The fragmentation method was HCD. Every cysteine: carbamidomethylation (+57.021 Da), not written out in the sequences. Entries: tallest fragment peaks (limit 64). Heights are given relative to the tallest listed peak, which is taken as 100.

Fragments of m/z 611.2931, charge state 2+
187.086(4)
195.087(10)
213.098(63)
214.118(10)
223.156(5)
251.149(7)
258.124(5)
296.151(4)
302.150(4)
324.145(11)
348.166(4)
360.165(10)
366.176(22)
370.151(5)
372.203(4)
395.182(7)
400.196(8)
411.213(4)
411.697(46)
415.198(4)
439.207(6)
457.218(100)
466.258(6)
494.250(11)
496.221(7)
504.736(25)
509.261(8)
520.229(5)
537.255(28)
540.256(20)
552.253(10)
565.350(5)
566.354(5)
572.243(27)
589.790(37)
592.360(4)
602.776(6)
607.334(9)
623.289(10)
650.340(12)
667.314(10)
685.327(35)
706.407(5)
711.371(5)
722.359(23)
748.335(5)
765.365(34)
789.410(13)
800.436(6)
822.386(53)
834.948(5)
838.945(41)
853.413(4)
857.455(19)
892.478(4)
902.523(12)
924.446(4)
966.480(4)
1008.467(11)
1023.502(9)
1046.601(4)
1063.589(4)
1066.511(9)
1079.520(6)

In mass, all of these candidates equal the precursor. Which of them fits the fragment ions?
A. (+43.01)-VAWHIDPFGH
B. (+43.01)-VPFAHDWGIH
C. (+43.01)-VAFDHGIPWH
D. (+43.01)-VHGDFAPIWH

(+43.01)-VAWHIDPFGH, option A.

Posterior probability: 0.99
Assignments: {"y2-H2O": 195.087, "y2": 213.098, "b2": 214.118, "internal HI-CO": 223.156, "internal HI": 251.149, "internal AW": 258.124, "internal WH-CO": 296.151, "internal PFG": 302.150, "internal WH": 324.145, "y3": 360.165, "internal HID": 366.176, "a3": 372.203, "internal AWH": 395.182, "b3": 400.196, "y7++": 411.697, "y4-H2O": 439.207, "y4": 457.218, "y8++": 504.736, "a4": 509.261, "b4": 537.255, "y9++": 540.256, "internal WHID": 552.253, "y5": 572.243, "parent-NH3++": 602.776, "b5": 650.340, "y6-H2O": 667.314, "y6": 685.327, "b6": 765.365, "y7": 822.386, "y8": 1008.467, "b9": 1066.511}